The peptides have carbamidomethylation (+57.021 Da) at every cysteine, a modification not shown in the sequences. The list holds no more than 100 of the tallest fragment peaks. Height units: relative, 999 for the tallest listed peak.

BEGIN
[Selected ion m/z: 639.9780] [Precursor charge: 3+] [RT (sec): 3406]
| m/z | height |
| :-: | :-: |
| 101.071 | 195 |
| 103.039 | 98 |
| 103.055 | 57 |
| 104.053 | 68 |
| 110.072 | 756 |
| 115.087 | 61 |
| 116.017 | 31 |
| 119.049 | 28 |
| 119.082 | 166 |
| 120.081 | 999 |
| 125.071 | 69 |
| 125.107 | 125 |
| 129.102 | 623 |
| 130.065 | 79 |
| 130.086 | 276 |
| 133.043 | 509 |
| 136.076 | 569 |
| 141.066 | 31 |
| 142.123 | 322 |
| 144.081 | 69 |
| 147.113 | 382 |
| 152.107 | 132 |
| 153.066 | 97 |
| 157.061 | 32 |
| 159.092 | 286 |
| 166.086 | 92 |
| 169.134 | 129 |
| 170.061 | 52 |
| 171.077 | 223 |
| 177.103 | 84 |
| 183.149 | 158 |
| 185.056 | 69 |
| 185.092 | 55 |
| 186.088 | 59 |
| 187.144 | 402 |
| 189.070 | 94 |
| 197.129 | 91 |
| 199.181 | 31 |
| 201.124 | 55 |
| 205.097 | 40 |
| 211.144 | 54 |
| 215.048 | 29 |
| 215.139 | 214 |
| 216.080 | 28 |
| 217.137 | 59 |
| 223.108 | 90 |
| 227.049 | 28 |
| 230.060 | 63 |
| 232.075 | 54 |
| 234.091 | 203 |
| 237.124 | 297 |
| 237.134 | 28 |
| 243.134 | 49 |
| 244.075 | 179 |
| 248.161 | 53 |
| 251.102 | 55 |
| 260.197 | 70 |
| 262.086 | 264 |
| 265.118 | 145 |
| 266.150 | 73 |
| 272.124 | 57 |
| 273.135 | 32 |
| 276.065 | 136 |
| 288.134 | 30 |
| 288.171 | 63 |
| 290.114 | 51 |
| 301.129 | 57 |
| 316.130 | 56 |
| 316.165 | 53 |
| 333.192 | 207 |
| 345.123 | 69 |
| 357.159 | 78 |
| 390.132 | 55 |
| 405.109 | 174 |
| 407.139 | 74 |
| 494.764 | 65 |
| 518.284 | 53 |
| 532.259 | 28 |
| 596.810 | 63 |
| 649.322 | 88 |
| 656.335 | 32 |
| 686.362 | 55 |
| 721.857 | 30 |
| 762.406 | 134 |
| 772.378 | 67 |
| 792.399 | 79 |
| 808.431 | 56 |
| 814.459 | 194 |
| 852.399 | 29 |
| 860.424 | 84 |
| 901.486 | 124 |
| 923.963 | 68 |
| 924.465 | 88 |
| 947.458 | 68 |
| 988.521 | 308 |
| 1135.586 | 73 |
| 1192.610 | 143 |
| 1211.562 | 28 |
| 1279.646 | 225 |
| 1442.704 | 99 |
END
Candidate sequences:
  LTCTYSGFSSPRVEWK: 99%
Modifications: only the fixed ones
Formula: C86H128N22O26S
Calculated mass: 1916.9091 Da
Precursor mass error: +1.6 ppm
Explained intensity: 47%
Cleavages seen: 11 of 15
From protein: Junctional adhesion molecule A (F11r, O88792)
Measured neutral mass: 1916.912 Da
Stretches of unproven order: L1-T2, P11-E14
Matched peaks: F immonium (120.081); y1-H2O (129.102); y1-NH3 (130.086); C(cam) immonium (133.043); Y immonium (136.076); y1 (147.113); W immonium (159.092); a2 (187.144); b2-H2O (197.129); b2 (215.139); y3-NH3++ (223.108); int(SSP) (272.124); y2-NH3 (316.165); y2 (333.192); b3-H2O (357.159); y8++ (494.764); y10++ (596.810); y12++ (721.857); y13++ (772.378); y6 (814.459); y14++ (852.399); y7 (901.486); y8 (988.521); y9 (1135.586); y10 (1192.610); y11 (1279.646); y12 (1442.704)

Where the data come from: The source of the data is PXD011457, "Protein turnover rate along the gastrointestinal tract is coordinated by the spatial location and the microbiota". The sample was prepared from Mus musculus. Conditions of this sample: fraction: SAX fraction pH 3. Cleavage enzyme: trypsin. Acquired with HCD fragmentation.